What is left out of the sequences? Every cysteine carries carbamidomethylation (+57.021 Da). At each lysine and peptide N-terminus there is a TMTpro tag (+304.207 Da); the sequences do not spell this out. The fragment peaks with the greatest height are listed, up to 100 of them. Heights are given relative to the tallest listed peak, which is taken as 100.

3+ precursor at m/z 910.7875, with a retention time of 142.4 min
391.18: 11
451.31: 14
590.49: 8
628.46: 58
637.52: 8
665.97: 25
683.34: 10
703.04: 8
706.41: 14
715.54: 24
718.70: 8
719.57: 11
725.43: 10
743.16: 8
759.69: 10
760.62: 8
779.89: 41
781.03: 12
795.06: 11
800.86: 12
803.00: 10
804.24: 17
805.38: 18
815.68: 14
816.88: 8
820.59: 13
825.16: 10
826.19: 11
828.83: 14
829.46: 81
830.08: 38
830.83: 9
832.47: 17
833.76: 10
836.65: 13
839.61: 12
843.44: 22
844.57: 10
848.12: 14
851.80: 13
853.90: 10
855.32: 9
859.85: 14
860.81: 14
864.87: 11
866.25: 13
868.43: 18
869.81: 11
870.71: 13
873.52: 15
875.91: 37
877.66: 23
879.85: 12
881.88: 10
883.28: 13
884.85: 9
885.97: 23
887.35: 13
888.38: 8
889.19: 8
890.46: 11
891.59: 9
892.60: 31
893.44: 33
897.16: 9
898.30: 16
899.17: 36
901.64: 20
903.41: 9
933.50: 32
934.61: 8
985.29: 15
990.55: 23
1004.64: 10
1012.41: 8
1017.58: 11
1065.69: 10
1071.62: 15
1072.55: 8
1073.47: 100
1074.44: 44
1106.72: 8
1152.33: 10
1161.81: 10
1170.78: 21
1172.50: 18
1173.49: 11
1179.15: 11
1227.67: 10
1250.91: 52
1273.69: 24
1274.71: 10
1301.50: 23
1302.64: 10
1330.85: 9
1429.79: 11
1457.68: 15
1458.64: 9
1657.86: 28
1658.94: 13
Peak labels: 391.18 y3, 1073.47 y9, 1172.50 y10, 1301.50 y11, 1457.68 y13, 832.47 b5, 933.50 b6, 990.55 b7, 1273.69 b10, 665.97 b11^2, 1429.79 b12, 715.54 b12^2, 779.89 b13^2, 1657.86 b14, 829.46 b14^2, 985.29 b17^2, 1170.78 b20^2, 1250.91 b21^2, 820.59 b14-H2O^2, 934.61 b6 iso1, 1074.44 y9 iso1, 1173.49 y10 iso1, 1274.71 b10 iso1, 1302.64 y11 iso1, 1458.64 y13 iso1, 1658.94 b14 iso1
Rank 1: LEGDLTGPSVGVEVPDVELECPD, strong, 90%
Elemental formula: C111[13C]7H189N25[15N]2O44S
Calculated monoisotopic mass: 2729.3278 Da
Precursor mass error: +4.7 ppm
Bond coverage: 11 of 22
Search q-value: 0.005
Organism: Homo sapiens
Measured neutral mass: 2729.341 Da
Specificity: one end was not made by the enzyme
Order not shown by the fragments: L1-L5, P8-V10, P15-V17, E18-E20, P22-D23

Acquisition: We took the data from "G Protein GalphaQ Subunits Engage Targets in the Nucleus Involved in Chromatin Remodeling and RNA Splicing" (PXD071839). Sample from Homo sapiens. The digestion used trypsin. Measured on Orbitrap Fusion (CID). Fragment tolerance: 0.5 m/z.